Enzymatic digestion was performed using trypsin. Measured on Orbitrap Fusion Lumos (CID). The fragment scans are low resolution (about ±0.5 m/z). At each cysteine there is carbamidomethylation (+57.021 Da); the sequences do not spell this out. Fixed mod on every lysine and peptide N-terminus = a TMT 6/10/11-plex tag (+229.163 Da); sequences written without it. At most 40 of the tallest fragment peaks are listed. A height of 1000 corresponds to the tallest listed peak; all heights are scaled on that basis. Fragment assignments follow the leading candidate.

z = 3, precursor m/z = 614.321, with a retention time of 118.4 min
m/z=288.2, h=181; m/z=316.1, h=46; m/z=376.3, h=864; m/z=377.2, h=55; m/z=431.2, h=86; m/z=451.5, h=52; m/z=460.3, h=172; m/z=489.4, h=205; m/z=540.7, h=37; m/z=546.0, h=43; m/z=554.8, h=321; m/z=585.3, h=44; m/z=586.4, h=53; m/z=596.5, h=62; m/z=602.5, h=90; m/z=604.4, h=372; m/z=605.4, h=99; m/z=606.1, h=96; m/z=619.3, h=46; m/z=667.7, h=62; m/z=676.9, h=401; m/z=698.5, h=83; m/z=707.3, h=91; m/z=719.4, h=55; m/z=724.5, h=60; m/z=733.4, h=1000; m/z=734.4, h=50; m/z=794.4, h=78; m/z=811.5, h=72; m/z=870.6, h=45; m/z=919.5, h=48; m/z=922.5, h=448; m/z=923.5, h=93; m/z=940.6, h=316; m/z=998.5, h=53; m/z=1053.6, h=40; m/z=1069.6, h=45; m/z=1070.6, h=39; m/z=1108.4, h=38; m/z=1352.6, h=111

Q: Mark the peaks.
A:
- 376.3: y1 +K
- 489.4: y2 +I
- 604.4: y3 +D
- 733.4: y4 +E
- 919.5: y5 +W
- 460.3: y5++
- 707.3: b4
- 794.4: b5 +S
- 922.5: b6 +Q
- 1108.4: b7 +W
- 554.8: b7++
- 619.3: b8++ +E
- 1352.6: b9 +D
- 676.9: b9++
- 586.4: y3-H2O
- 724.5: b10-H2O++
- 377.2: y1 isotope
- 605.4: y3 isotope
- 734.4: y4 isotope
- 923.5: b6 isotope

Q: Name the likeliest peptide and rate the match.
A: NFDTSQWEDIK (confident)

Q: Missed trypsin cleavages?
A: None were missed.

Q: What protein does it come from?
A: E3 ubiquitin-protein ligase TRIM13 (TRIM13, O60858), residues 280 to 290.

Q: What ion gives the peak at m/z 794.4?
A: The signal at m/z 794.4 corresponds to b5, namely the first 5 residues (NFDTS), charge 1+.